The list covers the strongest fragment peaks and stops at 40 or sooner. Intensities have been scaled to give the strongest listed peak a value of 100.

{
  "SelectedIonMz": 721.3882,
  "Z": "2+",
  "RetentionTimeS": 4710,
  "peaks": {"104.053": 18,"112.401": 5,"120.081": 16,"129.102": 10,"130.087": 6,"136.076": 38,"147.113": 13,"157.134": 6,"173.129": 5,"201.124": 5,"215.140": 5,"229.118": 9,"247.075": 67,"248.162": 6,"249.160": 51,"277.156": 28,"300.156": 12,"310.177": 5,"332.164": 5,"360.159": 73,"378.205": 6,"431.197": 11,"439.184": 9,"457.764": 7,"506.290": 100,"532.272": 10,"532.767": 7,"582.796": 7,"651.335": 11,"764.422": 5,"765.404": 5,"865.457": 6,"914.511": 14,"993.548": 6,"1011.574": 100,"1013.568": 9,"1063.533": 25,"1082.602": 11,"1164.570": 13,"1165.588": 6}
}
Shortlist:
1. MDLAPPEDVLLTK | high, 99%
Modifications: none
Error: +5.8 ppm
Explained intensity: 64%
Bonds covered: 6 of 12
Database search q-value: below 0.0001
Protein match: Microtubule-associated protein 4 (Map4, P27546)
Residues: 357-369
Taxon: Mus musculus
Measured neutral mass: 1440.762 Da
Peak labels:
147.11 y1
248.16 y2
457.76 y8²⁺
1011.57 y9
506.29 y9²⁺
1082.60 y10
247.08 b2
360.16 b3
431.20 b4
129.10 y1-H2O
130.09 y1-NH3
332.16 a3
201.12 DL-CO internal
215.14 LT internal
229.12 DL internal
300.16 DLA internal
439.18 PPED internal
651.34 PPEDVL internal
104.05 immonium M

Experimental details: Source species: Mus musculus. Experimental condition: material: brain tryptic digest; dose: 100 ng peptide injected. Proteins were subjected to digestion with trypsin. Instrument: Q Exactive (fragmentation by HCD).